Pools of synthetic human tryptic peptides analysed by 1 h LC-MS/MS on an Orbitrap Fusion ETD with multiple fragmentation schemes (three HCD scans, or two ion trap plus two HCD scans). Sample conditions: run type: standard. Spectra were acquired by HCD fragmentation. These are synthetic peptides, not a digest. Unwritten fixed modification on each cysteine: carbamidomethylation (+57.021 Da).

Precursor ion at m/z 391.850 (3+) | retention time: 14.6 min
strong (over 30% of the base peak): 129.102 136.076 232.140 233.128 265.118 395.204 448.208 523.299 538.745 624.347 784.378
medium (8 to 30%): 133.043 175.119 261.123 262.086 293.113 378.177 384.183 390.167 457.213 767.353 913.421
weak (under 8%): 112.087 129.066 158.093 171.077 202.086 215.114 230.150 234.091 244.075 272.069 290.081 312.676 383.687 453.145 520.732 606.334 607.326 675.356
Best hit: PYECTKYGR - almost certain, 99%
PTMs: only the fixed ones | Intensity explained: 91% | Order taken from the database: none
Explained peaks:
112.09: imm(R-17)
133.04: imm(C(cam))
136.08: imm(Y)
158.09: y1-17
175.12: y1
215.11: y2-17
230.15: TK internal
232.14: y2
233.13: a2
234.09: CT-28 internal
244.08: CT-18 internal
261.12: b2
262.09: CT internal
265.12: YE-28 internal
272.07: EC-18 internal
290.08: EC internal
293.11: YE internal
312.68: y5^2+
378.18: y3-17
383.69: y6-18^2+
384.18: y6-17^2+
390.17: b3
395.20: y3
448.21: y7-18^2+
453.15: YEC internal
457.21: y7^2+
523.30: y4
538.75: y8^2+
606.33: y5-18
607.33: y5-17
624.35: y5
767.35: y6-17
784.38: y6
913.42: y7